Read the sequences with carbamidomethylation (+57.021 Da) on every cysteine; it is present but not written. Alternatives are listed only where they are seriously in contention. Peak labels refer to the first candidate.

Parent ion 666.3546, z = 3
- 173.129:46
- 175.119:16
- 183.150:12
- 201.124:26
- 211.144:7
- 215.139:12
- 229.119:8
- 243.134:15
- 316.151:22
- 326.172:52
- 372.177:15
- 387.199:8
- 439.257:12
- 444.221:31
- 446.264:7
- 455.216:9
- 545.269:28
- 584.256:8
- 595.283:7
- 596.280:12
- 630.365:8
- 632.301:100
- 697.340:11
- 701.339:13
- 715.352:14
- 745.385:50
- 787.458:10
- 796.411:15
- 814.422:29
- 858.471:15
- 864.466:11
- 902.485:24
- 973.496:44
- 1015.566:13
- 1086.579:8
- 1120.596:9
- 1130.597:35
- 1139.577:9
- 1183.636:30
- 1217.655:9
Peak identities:
m/z 173.129: internal IS-CO
m/z 175.119: y1
m/z 183.150: internal PI-CO
m/z 201.124: internal IS
m/z 211.144: internal PI
m/z 215.139: a2
m/z 229.119: internal EV
m/z 243.134: b2
m/z 326.172: internal EVP
m/z 372.177: b3
m/z 387.199: y3
m/z 439.257: internal EVPI
m/z 444.221: y4
m/z 545.269: y5
m/z 632.301: y6
m/z 697.340: b6-H2O
m/z 715.352: b6
m/z 745.385: y7
m/z 796.411: b7-H2O
m/z 814.422: b7
m/z 858.471: y8
m/z 973.496: y9
m/z 1086.579: y10
m/z 1139.577: b10
m/z 1183.636: y11
Rank 1: IEELTEVPIDIISTGPDR - secure
PTMs: none
Molecular formula: C87H145N21O32
Intensity explained: 76%
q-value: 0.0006
Protein: Adenylosuccinate synthetase (purA, A0A144JD77)
Location: 417-434
Precursor neutral mass: 1996.042 Da
Residues the ladder does not order: I1-E2, L4-E6, P16-D17

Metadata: The sample derives from Enterobacter cloacae. Experimental condition: strain: ATCC 23355; material: cell lysate; extract: streptavidin enrichment of click-labelled proteins. Peptides were generated by digestion with trypsin. Mass spectrometer used: Q Exactive Plus. Note that fragments of known charge are reported as if singly charged.